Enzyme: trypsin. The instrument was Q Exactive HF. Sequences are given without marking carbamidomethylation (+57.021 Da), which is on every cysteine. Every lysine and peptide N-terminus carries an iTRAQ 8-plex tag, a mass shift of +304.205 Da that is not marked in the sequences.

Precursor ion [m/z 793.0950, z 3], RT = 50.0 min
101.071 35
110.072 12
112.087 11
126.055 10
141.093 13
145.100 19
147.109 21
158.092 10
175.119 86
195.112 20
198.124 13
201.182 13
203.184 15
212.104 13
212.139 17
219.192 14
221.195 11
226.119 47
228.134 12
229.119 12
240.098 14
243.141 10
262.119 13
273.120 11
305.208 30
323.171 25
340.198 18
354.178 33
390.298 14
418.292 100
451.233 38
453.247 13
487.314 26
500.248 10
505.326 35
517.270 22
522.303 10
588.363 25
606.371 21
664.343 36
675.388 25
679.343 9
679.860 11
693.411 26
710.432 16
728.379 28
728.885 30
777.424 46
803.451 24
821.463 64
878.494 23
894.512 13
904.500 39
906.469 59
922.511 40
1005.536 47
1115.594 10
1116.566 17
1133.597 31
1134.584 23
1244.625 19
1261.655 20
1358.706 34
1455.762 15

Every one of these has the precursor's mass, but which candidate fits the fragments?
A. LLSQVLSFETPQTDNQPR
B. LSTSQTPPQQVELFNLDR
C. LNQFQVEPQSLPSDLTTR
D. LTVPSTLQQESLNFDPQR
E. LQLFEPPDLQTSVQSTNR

B
Per candidate, the matched b and y ions number 2 for A, 18 for B, 2 for C, 2 for D and 3 for E.

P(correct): 99%
Identified fragments:
175.119,y1
517.270,y4
664.343,y5
777.424,y6
906.469,y7
1005.536,y8
1133.597,y9
1261.655,y10
1358.706,y11
679.860,y11²⁺
1455.762,y12
728.379,y12²⁺
418.292,b1
505.326,b2
606.371,b3
693.411,b4
821.463,b5
922.511,b6
158.092,y1-NH3
273.120,y2-NH3
500.248,y4-NH3
1115.594,y9-H2O
1116.566,y9-NH3
1244.625,y10-NH3
487.314,b2-H2O
588.363,b3-H2O
675.388,b4-H2O
803.451,b5-H2O
904.500,b6-H2O
390.298,a1
195.112,int. PP
198.124,int. PQ-CO
226.119,int. PQ
228.134,int. QV
229.119,int. VE
262.119,int. FN
323.171,int. PPQ
354.178,int. PQQ
451.233,int. PPQQ
453.247,int. PQQV
679.343,int. PPQQVE
101.071,Q immonium
112.087,R-NH3 immonium
728.885,y12²⁺ M+1